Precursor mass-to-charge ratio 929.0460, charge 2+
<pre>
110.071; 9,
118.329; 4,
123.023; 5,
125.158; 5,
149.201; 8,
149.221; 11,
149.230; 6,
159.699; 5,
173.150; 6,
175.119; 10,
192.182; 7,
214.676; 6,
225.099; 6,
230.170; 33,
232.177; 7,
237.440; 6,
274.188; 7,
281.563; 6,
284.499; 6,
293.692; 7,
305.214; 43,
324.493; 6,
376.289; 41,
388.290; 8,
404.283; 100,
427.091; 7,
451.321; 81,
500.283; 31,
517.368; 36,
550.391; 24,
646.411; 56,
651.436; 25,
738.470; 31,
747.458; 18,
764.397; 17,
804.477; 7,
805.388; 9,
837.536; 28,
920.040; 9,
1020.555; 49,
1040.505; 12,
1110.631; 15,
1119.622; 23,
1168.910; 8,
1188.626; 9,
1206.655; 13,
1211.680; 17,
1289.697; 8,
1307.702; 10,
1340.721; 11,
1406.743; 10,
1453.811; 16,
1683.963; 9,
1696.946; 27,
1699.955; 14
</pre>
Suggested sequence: (tmtpro)-VLETGTDVSTVK(tmtpro), probability 99%
Formula: C69[13C]14H143N15[15N]4O27
Theoretical neutral mass: 1856.0752 Da
Cleavages seen: 10 of 11
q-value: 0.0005
Taxon: Mus musculus
Termini: one end was not made by the enzyme
Stretches of unproven order: T6-D7
Fragment ions: whole tag (305.21), a1 (376.29), b1 (404.28), y1 (451.32), b2 (517.37), y2 (550.39), b3 (646.41), y3 (651.44), y4 (738.47), b4 (747.46), b5 (804.48), y5 (837.54), parent-H2O 2+ (920.04), b7 (1020.56), y8 (1110.63), b8 (1119.62), b9 (1206.66), y9 (1211.68), b10-H2O (1289.70), b10 (1307.70), y10 (1340.72), y11 (1453.81)

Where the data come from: The sample derives from Mus musculus. The sample: strain: C57BL/6J; genotype: wild type; mixed in run: ages 6, 15, 24 and 30 months. The digest was prepared with trypsin. Data were collected on Orbitrap Fusion Lumos.